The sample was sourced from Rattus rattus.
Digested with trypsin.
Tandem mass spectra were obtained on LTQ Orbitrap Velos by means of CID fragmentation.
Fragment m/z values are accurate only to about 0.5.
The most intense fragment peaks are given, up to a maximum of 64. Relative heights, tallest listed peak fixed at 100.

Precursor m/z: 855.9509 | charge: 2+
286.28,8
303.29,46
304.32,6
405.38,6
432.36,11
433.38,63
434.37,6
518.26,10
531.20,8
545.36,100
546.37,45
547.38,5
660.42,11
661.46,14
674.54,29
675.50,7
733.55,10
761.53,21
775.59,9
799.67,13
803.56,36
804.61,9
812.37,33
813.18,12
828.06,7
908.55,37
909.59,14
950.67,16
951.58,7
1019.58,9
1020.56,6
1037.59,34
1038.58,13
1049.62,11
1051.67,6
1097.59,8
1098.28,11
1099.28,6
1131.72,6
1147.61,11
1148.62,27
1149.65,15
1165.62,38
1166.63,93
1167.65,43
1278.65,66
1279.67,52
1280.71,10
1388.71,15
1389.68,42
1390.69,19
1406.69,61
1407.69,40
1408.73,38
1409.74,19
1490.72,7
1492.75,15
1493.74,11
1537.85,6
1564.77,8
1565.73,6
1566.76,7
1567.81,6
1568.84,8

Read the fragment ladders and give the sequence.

For the precursor at m/z 855.9509 in charge state 2+, the neutral mass is 1709.887 Da.

y series, C-terminal end first, starting from the mass of water plus a proton (19.018):
y2 303.29: +284.27 = tentatively F + H, or H + M(+15.99), or Q + R, order unknown
y3 432.36: +129.07 = E
y4 545.36: +113.00 = L/I
y5 660.42: +115.06 = D
y6 761.53: +101.11 = T
y7 908.55: +147.02 = F
y8 1037.59: +129.04 = E
y9 1165.62: +128.03 = Q
y10 1278.65: +113.03 = L/I
Interval from the last y ion to the full peptide (MH+): 432.24 = Q with the terminal +304.21

The b ions, taken from the N-terminus, build up from a proton (1.007):
b1 433.38: +432.37 = Q with the terminal +304.21
b3 674.54: +241.16 = tentatively L/I + Q, order unknown
b4 803.56: +129.02 = E
b5 950.67: +147.11 = F
b6 1051.67: +101.00 = T
b7 1166.63: +114.96 = D

Reading, N- to C-terminus: (+304.21)-QLQEFTDLE<284.27> (unresolved stretches are given as masses). Mass does not tell L from I, so L stands for either.

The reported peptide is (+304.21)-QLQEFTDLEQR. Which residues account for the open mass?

QR weighs 284.160, for the gap of 284.27.
The peptide's calculated mass is 1709.889 Da.

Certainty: very high
Fragment assignments: 303.29 -> y2+, 432.36 -> y3+, 545.36 -> y4+, 660.42 -> y5+, 761.53 -> y6+, 908.55 -> y7+, 1037.59 -> y8+, 1165.62 -> y9+, 1278.65 -> y10+, 433.38 -> b1+, 674.54 -> b3+, 803.56 -> b4+, 950.67 -> b5+, 1051.67 -> b6+, 1166.63 -> b7+, 286.28 -> y2-NH3+, 1019.58 -> y8-H2O+, 1147.61 -> y9-H2O+, 405.38 -> a1+, 775.59 -> a4+, 1148.62 -> y9-NH3+ or b7-H2O+, 434.37 -> b1+ 13C, 675.50 -> b3+ 13C, 804.61 -> b4+ 13C, 909.59 -> y7+ 13C, 951.58 -> b5+ 13C, 1038.58 -> y8+ 13C, 1167.65 -> b7+ 13C, 1279.67 -> y10+ 13C